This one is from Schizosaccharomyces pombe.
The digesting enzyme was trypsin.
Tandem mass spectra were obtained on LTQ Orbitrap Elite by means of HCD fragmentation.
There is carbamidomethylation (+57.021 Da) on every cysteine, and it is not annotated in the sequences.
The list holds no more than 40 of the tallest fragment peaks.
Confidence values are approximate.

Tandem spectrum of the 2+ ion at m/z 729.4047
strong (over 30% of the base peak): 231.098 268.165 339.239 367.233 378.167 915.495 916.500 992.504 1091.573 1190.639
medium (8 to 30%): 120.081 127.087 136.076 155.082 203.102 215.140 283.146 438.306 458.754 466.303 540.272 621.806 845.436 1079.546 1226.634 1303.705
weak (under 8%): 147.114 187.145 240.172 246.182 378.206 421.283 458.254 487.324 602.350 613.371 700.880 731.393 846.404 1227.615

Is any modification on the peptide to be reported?
Negative.

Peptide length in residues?
Residues: 14.

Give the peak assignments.
y1 +K: 147.114
y2 +V: 246.182
y5 +AGI: 487.324
y6 +D: 602.350
y7 +E: 731.393
y8 +N: 845.436
y9 +F: 992.504
y10 +V: 1091.573
y11 +V: 1190.639
b2 +GP: 155.082
b3 +L: 268.165
b4 +V: 367.233
b5 +V: 466.303
b6 +F: 613.371
a2: 127.087
a3: 240.172
a4: 339.239
a5: 438.306
immonium F: 120.081

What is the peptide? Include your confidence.
  GPLVVFNEDAGIVK - 99%

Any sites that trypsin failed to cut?
Count: 0.

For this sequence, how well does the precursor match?
The expected m/z is 729.4036, making the error +1.6 ppm.

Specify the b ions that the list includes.
b2, b3, b4, b5 and b6.